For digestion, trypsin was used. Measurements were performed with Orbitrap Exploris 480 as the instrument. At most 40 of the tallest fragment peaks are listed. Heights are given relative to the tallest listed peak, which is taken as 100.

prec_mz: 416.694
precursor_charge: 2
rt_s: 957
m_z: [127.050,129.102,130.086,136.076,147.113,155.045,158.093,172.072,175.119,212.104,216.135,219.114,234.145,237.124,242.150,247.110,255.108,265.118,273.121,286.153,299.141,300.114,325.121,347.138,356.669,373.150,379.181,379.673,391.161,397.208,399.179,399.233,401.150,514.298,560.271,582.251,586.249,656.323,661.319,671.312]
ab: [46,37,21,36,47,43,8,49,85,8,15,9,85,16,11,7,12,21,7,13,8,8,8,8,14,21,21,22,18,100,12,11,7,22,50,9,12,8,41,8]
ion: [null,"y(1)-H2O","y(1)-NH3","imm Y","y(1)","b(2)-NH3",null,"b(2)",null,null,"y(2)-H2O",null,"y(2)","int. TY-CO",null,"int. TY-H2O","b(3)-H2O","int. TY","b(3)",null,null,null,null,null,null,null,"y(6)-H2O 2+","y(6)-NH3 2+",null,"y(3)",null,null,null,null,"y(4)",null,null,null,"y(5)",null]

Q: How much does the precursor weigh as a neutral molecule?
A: 831.373 Da, obtained as 2 × (m/z − 1.00728).

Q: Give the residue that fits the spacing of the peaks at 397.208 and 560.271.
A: For a gap of 163.063, the match is tyrosine (Y), with residue mass 163.063.

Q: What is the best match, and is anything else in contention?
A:
1) GNTYYSK (99%)

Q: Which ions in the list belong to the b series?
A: b2 and b3.

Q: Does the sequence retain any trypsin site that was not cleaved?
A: None were missed.